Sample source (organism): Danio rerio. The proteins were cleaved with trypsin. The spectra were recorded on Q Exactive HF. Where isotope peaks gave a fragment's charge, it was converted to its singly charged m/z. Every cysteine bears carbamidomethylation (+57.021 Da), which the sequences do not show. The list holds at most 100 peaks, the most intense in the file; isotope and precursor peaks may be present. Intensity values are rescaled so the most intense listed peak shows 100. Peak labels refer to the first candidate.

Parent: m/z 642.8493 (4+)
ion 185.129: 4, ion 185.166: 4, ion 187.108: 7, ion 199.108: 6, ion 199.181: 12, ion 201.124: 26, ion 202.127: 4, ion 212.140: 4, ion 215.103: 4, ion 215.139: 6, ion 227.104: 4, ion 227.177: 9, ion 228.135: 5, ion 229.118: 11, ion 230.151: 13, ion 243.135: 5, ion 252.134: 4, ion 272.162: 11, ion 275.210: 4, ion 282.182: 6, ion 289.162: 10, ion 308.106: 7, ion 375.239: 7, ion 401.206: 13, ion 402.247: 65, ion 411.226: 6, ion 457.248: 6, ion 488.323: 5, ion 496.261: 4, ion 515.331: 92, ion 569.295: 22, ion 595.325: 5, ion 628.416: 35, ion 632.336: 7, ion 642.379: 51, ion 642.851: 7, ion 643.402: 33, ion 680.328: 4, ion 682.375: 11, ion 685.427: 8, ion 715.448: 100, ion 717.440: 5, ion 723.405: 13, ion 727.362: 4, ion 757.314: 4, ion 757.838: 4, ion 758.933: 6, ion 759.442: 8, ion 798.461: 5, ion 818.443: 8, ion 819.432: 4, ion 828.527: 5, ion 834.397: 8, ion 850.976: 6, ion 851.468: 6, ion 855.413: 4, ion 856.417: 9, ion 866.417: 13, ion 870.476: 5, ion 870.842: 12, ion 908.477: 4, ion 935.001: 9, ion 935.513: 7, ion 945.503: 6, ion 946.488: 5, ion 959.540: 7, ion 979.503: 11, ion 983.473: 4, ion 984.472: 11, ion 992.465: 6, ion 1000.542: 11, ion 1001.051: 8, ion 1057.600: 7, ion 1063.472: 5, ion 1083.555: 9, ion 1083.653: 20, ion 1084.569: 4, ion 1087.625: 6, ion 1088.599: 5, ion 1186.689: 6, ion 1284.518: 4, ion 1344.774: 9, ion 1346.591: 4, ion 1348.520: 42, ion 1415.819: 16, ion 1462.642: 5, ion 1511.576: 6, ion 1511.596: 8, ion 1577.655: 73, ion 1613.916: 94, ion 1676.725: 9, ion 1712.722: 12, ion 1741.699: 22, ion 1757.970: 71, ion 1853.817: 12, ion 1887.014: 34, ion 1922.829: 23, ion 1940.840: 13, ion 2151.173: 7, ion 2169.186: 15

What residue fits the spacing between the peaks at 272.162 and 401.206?
The match is glutamate (E): gap 129.044, residue mass 129.043.

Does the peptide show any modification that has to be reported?
The answer is no.

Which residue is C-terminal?
Lysine (K).

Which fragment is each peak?
b3+ 272.162, y2+ 275.210, y7+++ 282.182, b4+ 401.206, int(EPAL) 411.226, b6+ 569.295, p++++ 642.851, b7+ 682.375, y21+++ 723.405, y14++ 758.933, y15-H2O++ 798.461, y16++ 850.976, y17-H2O++ 870.476, y18-H2O++ 935.001, y8+ 959.540, y19++ 1000.542, y19++ iso1 1001.051, y9+ 1087.625, y12+ 1344.774, y13+ 1415.819, y15+ 1613.916, y17+ 1757.970, y18+ 1887.014, y21-NH3+ 2151.173

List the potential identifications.
* TAVEPALEGSPTAGSLKDVVEELKK [98%]

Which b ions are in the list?
b3, b4, b6 and b7.